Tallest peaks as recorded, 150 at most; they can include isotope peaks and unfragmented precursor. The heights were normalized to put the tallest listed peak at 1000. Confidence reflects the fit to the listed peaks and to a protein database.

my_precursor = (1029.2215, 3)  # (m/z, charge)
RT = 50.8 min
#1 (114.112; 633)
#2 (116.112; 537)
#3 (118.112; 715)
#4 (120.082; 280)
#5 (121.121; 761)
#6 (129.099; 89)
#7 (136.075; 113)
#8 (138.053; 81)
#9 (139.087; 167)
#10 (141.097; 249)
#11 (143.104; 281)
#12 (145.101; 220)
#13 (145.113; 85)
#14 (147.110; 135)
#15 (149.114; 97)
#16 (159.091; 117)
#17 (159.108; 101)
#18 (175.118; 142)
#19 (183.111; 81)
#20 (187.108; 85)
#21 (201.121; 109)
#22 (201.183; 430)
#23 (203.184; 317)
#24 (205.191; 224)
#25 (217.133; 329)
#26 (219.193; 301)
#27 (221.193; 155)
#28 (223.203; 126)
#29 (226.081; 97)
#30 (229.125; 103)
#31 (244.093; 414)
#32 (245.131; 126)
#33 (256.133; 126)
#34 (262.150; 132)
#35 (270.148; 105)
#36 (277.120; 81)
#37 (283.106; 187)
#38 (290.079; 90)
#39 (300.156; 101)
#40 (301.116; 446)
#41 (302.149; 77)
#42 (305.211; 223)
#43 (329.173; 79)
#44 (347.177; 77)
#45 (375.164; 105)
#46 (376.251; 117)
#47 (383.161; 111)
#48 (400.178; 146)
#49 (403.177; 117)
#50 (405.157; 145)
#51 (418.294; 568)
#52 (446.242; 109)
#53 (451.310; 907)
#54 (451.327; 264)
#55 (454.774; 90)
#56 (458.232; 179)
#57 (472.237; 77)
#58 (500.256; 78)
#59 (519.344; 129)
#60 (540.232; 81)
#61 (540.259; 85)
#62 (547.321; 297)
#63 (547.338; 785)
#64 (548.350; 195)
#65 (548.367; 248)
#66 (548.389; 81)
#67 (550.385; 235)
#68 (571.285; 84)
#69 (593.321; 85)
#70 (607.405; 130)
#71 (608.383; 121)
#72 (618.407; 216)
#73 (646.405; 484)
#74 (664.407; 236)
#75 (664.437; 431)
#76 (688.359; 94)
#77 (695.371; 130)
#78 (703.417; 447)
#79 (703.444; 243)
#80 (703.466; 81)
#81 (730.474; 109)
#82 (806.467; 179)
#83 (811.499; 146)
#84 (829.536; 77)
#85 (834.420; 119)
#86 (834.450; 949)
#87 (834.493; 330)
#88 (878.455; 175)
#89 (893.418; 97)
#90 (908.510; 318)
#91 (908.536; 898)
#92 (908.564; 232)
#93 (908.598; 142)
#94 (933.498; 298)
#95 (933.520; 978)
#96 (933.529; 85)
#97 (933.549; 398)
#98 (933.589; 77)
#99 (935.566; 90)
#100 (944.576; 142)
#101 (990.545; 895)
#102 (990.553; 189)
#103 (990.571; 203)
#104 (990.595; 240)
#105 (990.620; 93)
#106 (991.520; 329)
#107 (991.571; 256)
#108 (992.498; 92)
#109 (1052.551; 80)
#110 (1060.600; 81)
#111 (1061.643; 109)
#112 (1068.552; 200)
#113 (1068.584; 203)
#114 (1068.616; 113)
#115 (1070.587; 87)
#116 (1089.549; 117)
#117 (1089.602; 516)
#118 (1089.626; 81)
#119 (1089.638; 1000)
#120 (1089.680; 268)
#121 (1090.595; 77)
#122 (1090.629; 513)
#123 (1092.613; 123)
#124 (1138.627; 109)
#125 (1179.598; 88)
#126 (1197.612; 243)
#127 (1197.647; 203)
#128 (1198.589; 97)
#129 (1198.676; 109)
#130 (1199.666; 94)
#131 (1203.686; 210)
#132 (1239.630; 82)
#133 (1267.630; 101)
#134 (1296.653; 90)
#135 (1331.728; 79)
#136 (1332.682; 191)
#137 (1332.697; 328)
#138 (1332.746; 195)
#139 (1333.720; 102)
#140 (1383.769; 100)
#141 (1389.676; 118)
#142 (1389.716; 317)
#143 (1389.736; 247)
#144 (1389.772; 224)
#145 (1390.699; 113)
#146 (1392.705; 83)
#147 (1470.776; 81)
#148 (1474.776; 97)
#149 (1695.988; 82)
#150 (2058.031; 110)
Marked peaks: 451.310 is y1 +K(+304.21); 550.385 is y2 +V; 607.405 is y3 +G; 664.437 is y4 +G; 811.499 is y5 +F; 908.564 is y6 +P; 454.774 is y6²⁺; 1068.584 is y7 +C(+57.02); 1197.612 is y8 +E; 1470.776 is y11 +SSV; 418.294 is b1 +(+304.21)-L; 547.338 is b2 +E; 646.405 is b3 +V; 703.417 is b4 +G; 933.549 is b6 +MV; 990.553 is b7 +G; 1089.638 is b8 +V; 1203.686 is b9 +N; 1332.697 is b10 +E; 1389.736 is b11 +G; 1179.598 is y8-H2O; 933.498 is y15-NH3²⁺; 1068.552 is y18-NH3²⁺; 519.344 is a2; 618.407 is a3; 300.156 is internal EGL; 302.149 is internal PFG; 405.157 is internal C(+57.02)PF; 305.211 is cleaved tag; 114.112 is tag reporter; 116.112 is tag reporter; 118.112 is tag reporter; 121.121 is tag reporter
Candidates:
- (+304.21)-LEVGMVGVNEGLISSVEC(+57.02)PFGGVK(+304.21) [very high, 99%]
Formula: C122[13C]14H225N33[15N]2O41S2 | Theoretical neutral mass: 3084.6449 Da | Mass error: -0.7 ppm | Organism: Felis catus | Measured neutral mass: 3084.643 Da | Order taken from the database: M5-V6, S14-V16

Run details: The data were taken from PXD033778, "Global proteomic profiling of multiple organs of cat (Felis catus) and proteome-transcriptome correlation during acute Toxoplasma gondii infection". The origin of the sample is Felis catus. Experimental condition: time: 7 days post-infection. The proteins underwent trypsin digestion. The experiment used TripleTOF 5600 as its mass spectrometer.